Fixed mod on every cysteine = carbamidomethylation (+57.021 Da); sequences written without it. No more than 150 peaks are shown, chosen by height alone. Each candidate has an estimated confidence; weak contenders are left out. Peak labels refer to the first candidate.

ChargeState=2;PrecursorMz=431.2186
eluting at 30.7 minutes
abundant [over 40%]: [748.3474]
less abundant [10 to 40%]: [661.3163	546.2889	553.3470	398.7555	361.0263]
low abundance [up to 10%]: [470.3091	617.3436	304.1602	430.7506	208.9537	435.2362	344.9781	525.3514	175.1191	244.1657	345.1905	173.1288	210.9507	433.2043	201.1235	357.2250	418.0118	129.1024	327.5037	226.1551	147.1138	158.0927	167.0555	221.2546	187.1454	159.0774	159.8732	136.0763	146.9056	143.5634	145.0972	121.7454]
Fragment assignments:
y1-NH3+	158.0927
a2+	173.1288
y1+	175.1191
b2+	201.1235
y2+	304.1602
y3+	433.2043
y4+	546.2889
y5+	661.3163
y6+	748.3474
Candidates, best first:
#1 ISDLEER: 0.99
Modifications: none; Theoretical neutral mass: 860.4240 Da; Intensity explained: 69%; Order not fixed by the main ion series: none

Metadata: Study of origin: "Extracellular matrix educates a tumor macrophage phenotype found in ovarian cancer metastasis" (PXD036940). Species of origin: Homo sapiens. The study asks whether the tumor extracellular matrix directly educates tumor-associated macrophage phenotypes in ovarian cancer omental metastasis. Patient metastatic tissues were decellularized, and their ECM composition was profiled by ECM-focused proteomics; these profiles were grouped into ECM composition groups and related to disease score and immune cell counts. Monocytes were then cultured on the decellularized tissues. Recorded for this sample: clinical group: ovarian cancer metastasis; extract: ECM enrichment, urea solubilization, trypsin digest. Peptides were generated by digestion with trypsin. The instrument was Q Exactive.